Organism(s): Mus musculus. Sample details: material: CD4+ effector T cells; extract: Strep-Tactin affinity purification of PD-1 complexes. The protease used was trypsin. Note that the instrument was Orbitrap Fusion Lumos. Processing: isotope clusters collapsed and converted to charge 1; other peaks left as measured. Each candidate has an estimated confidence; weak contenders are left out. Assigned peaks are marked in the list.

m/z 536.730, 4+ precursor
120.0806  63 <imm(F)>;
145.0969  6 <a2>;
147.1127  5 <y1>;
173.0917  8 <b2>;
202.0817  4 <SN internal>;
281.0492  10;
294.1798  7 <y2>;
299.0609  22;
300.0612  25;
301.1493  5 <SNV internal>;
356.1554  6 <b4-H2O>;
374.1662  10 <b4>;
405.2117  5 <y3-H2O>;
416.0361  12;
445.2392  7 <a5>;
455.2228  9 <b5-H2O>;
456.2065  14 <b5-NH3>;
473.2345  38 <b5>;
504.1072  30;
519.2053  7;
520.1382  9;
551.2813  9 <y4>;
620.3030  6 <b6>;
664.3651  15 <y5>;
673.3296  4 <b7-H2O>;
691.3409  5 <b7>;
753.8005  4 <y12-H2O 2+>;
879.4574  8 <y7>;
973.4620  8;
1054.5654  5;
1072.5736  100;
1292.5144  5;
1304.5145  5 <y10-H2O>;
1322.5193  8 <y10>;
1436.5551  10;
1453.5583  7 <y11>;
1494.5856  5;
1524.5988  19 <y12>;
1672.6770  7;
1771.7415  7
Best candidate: ATSNVFAMFDQSQIQEFK and an iron(III) ion in place of three protons (+52.911 Da), position not fixed by the fragments, fairly confident
Neutral mass: 2142.891 Da